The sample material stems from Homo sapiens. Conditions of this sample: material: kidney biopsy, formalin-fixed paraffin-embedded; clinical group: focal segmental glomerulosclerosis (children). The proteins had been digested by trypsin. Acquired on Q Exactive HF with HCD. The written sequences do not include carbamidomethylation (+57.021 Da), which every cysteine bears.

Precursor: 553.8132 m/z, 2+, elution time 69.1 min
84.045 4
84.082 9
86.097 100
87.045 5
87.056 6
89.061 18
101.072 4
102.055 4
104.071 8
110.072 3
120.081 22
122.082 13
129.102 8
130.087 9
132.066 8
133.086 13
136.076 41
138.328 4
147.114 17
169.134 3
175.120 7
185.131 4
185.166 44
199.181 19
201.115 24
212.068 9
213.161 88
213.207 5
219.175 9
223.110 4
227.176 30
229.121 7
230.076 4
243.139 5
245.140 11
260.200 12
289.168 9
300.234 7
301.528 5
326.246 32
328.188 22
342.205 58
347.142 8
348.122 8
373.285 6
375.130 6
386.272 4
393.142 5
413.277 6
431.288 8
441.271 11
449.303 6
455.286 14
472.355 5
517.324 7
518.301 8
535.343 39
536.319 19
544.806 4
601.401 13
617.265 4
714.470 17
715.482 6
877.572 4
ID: [Formyl]-NSYLEVLLK - leaning
Observed mass: 1105.612 Da
Marked peaks: 147.114 is y1, 260.200 is y2, 373.285 is y3, 472.355 is y4, 601.401 is y5, 714.470 is y6, 230.076 is b2, 393.142 is b3, 129.102 is y1-H2O, 130.087 is y1-NH3, 212.068 is b2-H2O, 375.130 is b3-H2O, 617.265 is b5-H2O, 544.806 is p-H2O++, 326.246 is int(VLL), 342.205 is int(LEV), 84.045 is E-H2O immonium, 84.082 is K-NH3 immonium, 86.097 is L/I immonium, 87.056 is N immonium, 102.055 is E immonium, 136.076 is Y immonium